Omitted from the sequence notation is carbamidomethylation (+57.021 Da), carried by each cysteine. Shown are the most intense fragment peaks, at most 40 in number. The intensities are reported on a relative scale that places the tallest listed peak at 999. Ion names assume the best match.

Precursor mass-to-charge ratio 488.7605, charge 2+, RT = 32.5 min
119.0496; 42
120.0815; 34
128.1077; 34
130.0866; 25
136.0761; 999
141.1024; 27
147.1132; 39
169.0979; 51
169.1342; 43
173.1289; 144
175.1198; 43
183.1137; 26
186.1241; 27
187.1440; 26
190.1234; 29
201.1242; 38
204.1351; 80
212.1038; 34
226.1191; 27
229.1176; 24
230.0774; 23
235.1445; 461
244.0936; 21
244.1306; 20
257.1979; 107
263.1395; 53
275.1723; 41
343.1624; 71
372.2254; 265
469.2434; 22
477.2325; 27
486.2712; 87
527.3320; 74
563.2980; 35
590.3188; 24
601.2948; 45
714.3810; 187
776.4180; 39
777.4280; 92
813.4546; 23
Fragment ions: imm(Y) at 136.08, a2 at 235.14, y4 at 372.23, y7 at 714.38, y5 at 486.27, y2 at 204.14, LDN internal at 343.16, b2 at 263.14, PA internal at 169.10, y6 at 601.29, y3 at 275.17, y1 at 147.11, LD-CO internal at 201.12, NP internal at 212.10, y2-H2O at 186.12, PAG internal at 226.12, PA-CO internal at 141.10, y1-NH3 at 130.09, LD internal at 229.12, DN internal at 230.08, y8 at 813.45, y5-NH3 at 469.24
ID: YVLDNPAGK
Reliability: 0.99
Close rivals: nothing close
PTMs: none; Chemical formula: C44H69N11O14; Calculated monoisotopic mass: 975.5025 Da; Mass error: +4.0 ppm; Share of listed intensity explained: 75%; Precursor neutral mass: 975.506 Da; Stretches of unproven order: none

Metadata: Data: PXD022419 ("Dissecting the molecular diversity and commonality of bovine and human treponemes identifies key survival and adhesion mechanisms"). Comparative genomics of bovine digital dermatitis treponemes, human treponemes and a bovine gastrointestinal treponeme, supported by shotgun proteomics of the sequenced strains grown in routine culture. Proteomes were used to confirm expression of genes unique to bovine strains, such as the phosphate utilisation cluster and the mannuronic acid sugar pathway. Sample details: material: cell pellet. Enzyme: trypsin. Mass spectrometer: Q Exactive.